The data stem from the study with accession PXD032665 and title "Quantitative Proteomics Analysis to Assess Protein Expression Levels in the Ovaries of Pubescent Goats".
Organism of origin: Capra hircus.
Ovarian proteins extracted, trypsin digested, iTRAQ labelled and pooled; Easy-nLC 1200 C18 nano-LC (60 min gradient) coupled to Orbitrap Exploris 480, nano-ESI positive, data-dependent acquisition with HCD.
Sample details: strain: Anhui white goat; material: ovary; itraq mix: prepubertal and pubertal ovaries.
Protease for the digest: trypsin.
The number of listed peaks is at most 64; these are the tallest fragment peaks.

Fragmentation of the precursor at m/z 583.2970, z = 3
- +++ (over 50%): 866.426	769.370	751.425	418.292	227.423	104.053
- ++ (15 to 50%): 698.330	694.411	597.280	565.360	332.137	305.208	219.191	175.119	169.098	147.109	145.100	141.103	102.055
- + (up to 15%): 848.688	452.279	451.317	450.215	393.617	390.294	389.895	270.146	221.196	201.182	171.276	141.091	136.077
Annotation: 175.119 [y1 +R], 450.215 [y3 +TC[Propionamide]], 597.280 [y4 +F], 698.330 [y5 +T], 769.370 [y6 +A], 866.426 [y7 +P], 418.292 [b1 +[iTRAQ8plex]-I], 565.360 [b2 +F], 694.411 [b3 +E], 751.425 [b4 +G], 332.137 [y2-NH3], 390.294 [a1], 141.103 [PA-CO internal], 169.098 [PA internal], 270.146 [PAT internal], 102.055 [imm E], 104.053 [imm M]
Suggested sequence: [iTRAQ8plex]-IFEGMPATFTC[Propionamide]R (moderate)